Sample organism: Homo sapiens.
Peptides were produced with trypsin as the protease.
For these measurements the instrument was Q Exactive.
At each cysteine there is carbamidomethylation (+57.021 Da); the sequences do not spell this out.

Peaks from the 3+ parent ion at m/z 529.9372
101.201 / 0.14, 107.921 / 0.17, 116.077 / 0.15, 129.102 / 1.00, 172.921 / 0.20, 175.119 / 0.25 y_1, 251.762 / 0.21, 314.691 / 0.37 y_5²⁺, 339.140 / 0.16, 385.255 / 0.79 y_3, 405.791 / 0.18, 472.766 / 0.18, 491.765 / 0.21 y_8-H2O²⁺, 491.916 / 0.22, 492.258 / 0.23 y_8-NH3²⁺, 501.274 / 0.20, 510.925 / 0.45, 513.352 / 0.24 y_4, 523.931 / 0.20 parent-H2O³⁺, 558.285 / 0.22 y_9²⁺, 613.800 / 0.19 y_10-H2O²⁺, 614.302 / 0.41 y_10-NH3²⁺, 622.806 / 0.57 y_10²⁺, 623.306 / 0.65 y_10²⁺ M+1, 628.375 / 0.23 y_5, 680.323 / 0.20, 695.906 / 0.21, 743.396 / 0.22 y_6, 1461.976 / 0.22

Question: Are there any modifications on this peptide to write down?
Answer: Yes, namely a diglycine remnant of ubiquitin on K2.

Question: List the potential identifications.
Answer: {"TK(+114.04)EDEKDDKPIR": "99%"}

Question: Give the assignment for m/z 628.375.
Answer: The signal at m/z 628.375 is annotated y_5: the last 5 residues (DKPIR), charge 1+.